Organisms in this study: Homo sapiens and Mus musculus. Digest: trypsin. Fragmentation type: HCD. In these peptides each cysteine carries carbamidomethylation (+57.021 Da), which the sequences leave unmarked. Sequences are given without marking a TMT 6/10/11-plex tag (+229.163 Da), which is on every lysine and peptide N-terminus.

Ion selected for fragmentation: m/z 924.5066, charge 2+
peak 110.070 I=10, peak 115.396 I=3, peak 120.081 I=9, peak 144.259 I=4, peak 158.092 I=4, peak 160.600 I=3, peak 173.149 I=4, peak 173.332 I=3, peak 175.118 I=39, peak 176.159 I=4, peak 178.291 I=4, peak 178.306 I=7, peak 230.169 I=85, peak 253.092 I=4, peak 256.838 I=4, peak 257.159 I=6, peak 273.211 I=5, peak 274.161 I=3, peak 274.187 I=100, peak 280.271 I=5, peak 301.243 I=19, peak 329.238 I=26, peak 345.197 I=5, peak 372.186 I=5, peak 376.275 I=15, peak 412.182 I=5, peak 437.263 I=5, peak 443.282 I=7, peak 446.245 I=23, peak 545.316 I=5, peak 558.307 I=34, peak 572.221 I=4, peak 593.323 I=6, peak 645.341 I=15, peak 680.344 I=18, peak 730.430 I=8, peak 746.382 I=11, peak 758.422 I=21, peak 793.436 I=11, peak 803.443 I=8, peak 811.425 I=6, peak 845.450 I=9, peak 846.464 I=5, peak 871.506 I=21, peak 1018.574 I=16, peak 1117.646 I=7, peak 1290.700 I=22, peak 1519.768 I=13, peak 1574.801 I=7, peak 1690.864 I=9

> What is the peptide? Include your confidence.
VNDSILFVNEVDVR, confident

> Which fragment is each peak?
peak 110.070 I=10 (?), peak 115.396 I=3 (?), peak 120.081 I=9 (imm(F)), peak 144.259 I=4 (?), peak 158.092 I=4 (y1-NH3+), peak 160.600 I=3 (?), peak 173.149 I=4 (?), peak 173.332 I=3 (?), peak 175.118 I=39 (y1+), peak 176.159 I=4 (?), peak 178.291 I=4 (?), peak 178.306 I=7 (?), peak 230.169 I=85 (tag ion), peak 253.092 I=4 (?), peak 256.838 I=4 (?), peak 257.159 I=6 (y2-NH3+), peak 273.211 I=5 (?), peak 274.161 I=3 (?), peak 274.187 I=100 (y2+), peak 280.271 I=5 (?), peak 301.243 I=19 (a1+), peak 329.238 I=26 (b1+), peak 345.197 I=5 (?), peak 372.186 I=5 (y3-NH3+), peak 376.275 I=15 (?), peak 412.182 I=5 (?), peak 437.263 I=5 (?), peak 443.282 I=7 (b2+), peak 446.245 I=23 (?), peak 545.316 I=5 (?), peak 558.307 I=34 (b3+), peak 572.221 I=4 (?), peak 593.323 I=6 (?), peak 645.341 I=15 (b4+), peak 680.344 I=18 (?), peak 730.430 I=8 (a5+), peak 746.382 I=11 (?), peak 758.422 I=21 (b5+), peak 793.436 I=11 (?), peak 803.443 I=8 (?), peak 811.425 I=6 (?), peak 845.450 I=9 (?), peak 846.464 I=5 (?), peak 871.506 I=21 (b6+), peak 1018.574 I=16 (b7+), peak 1117.646 I=7 (b8+), peak 1290.700 I=22 (y11+), peak 1519.768 I=13 (y13+), peak 1574.801 I=7 (?), peak 1690.864 I=9 (?)